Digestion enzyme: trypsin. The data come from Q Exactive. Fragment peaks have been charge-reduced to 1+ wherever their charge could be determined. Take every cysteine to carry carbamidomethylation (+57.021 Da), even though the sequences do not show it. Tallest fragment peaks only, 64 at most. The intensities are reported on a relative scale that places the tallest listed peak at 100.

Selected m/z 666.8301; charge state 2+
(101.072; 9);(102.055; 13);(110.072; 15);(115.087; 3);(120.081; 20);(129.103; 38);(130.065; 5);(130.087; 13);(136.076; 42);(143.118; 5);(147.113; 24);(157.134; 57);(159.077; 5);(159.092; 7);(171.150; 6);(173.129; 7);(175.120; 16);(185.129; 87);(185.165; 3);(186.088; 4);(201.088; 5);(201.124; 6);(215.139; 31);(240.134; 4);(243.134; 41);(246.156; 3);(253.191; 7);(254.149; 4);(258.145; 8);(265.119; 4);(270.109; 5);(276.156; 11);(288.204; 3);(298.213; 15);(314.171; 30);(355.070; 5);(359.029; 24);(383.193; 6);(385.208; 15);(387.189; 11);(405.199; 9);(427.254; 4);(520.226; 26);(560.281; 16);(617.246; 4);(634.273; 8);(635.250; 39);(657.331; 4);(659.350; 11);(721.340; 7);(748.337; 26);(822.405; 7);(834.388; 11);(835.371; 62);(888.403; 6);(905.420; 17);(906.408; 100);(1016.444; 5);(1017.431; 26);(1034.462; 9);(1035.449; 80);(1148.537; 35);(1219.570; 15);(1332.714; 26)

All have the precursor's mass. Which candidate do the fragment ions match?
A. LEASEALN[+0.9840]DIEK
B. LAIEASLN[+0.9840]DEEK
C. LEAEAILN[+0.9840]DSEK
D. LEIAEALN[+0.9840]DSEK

Selected: B, LAIEASLN[+0.9840]DEEK. The b and y ion matches total 5 for A, 14 for B, 5 for C and 6 for D.

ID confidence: almost certain
Explained peaks:
ion	m/z
y1	147.113
y2	276.156
y3	405.199
y4	520.226
y5	635.250
y6	748.337
y7	835.371
y8	906.408
y9	1035.449
y10	1148.537
y11	1219.570
b2	185.129
b3	298.213
b4	427.254
y1-H2O	129.103
y1-NH3	130.087
y2-H2O	258.145
y3-H2O	387.189
y5-H2O	617.246
y8-H2O	888.403
y9-H2O	1017.431
a2	157.134
internal AS	159.077
internal SL-CO	173.129
internal EA	201.088
internal SL	201.124
internal IE-CO	215.139
internal IE	243.134
internal AIE	314.171
internal AIEA	385.208
imm E	102.055